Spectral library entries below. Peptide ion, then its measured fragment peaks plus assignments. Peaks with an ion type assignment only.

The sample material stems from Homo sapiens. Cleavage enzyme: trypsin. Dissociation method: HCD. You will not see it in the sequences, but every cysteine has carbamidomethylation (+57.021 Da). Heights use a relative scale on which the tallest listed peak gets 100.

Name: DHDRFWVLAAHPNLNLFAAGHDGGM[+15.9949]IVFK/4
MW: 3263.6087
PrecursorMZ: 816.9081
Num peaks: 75
110.071 100 imm. H
120.081 60 imm. F
129.102 22 y1-H2O
130.086 17 y1-NH3
147.112 29 y1
212.102 14 internal PN
253.092 7 b2
276.170 6 y2-H2O
294.180 47 y2
325.186 7 internal PNL
393.248 11 y3
429.186 5 b6 2+
439.228 11 internal PNLN
478.252 7 y9-CH4SO 2+
478.720 16 b7 2+
510.251 18 y9 2+
535.263 22 b8 2+
538.761 7 y10 2+
552.311 9 internal PNLNL
570.781 27 b9 2+
574.281 6 y11 2+
596.294 7 b15 3+
596.629 10 b15 3+ 13C
606.299 11 b10 2+
639.657 5 y18 3+
674.828 18 b11 2+
699.379 5 internal PNLNLF
703.411 10 y7-CH4SO
767.409 14 y7
780.374 8 b13 2+
788.150 6 y28 4+
788.401 18 y28 4+ 13C
788.650 13 y28 4+ 13C2
796.901 8 y15 2+
800.907 16 precursor-CH4SO 4+
801.158 37 precursor-CH4SO 4+ 13C
801.408 35 precursor-CH4SO 4+ 13C2
812.654 6 precursor-NH3 4+
812.904 13 precursor-NH3 4+ 13C
813.154 12 precursor-NH3 4+ 13C2
833.402 7 b22 3+
833.740 16 b22 3+ 13C
836.921 10 b14 2+
852.414 6 b23 3+
857.365 7 b6
871.420 16 b24 3+
882.433 28 y8
893.937 34 b15 2+
894.440 45 b15 2+ 13C
920.431 29 b25 3+
926.985 17 y18-CH4SO 2+
950.480 42 b16 2+
955.497 8 y9-CH4SO
956.431 16 b7
958.126 12 b26 3+
958.984 21 y18 2+
959.486 32 y18 2+ 13C
1012.519 13 y10-CH4SO
1019.493 7 y9
1024.015 13 b17 2+
1059.534 16 b18 2+
1069.516 8 b8
1076.516 17 y10
1083.553 9 y11-CH4SO
1095.053 9 b19 2+
1123.561 13 b20 2+
1140.555 12 b9
1147.553 12 y11
1154.590 11 y12-CH4SO
1183.595 12 a10
1211.591 75 b10
1218.589 8 y12
1320.654 6 a11
1348.649 40 b11
1365.653 5 y13
ID confidence: almost certain

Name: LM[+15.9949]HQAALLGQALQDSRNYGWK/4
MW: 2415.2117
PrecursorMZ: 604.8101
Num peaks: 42
101.071 11 imm. Q
104.053 17 imm. M
110.072 20 imm. H
129.102 44 y1-H2O
130.086 19 y1-NH3
136.076 85 imm. Y
143.118 12 internal LG-CO
147.113 31 y1
159.092 15 imm. W
171.113 10 internal LG
186.088 21 internal GQ
199.181 11 internal LL-CO
227.175 6 internal LL
242.150 7 internal LQ
257.125 15 internal GQA
299.143 9 b5 2+
326.149 7 b6-NH3 2+
333.188 7 y2
334.664 16 b6 2+
390.213 6 y3
391.203 11 b7 2+
455.731 12 y7 2+
577.266 12 y9 2+
597.274 9 b5
633.815 26 y10 2+
668.319 50 b6
669.331 58 y11 2+
717.408 10 b7-CH4SO
724.367 9 y12-H2O 2+
724.848 16 y12-NH3 2+
733.363 16 y12 2+
733.861 17 y12 2+ 13C
753.364 15 y13-NH3 2+
761.875 100 y13 2+
781.405 44 b7
809.903 7 y14-NH3 2+
818.417 28 y14 2+
823.422 7 y6
875.446 7 b16 2+
910.459 11 y7
1025.490 9 y8
1153.548 10 y9
ID confidence: almost certain